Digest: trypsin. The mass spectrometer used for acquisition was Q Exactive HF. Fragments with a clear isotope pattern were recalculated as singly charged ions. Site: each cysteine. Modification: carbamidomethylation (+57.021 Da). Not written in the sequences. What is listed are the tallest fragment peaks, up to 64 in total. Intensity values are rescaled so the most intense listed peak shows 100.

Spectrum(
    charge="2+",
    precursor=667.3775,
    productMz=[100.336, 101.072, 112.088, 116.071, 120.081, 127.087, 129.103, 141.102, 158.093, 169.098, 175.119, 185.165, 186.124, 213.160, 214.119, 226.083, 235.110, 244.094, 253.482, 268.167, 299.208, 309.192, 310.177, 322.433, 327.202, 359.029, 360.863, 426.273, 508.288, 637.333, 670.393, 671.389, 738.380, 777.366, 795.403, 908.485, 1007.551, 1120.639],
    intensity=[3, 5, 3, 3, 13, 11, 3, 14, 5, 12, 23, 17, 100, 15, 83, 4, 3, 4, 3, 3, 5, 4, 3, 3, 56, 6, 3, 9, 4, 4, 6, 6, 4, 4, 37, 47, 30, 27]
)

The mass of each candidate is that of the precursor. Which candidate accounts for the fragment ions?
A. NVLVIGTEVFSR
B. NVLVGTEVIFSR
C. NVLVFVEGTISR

NVLVIGTEVFSR, labeled A.

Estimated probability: 0.99
Peaks accounted for:
y1 175.119
y4 508.288
y5 637.333
y6 738.380
y7 795.403
y8 908.485
y9 1007.551
y10 1120.639
b2 214.119
b3 327.202
b4 426.273
y1-NH3 158.093
b3-H2O 309.192
b3-NH3 310.177
a2 186.124
a3 299.208
int VL-CO 185.165
int VL 213.160
int FS 235.110
imm(R-NH3) 112.088
imm(F) 120.081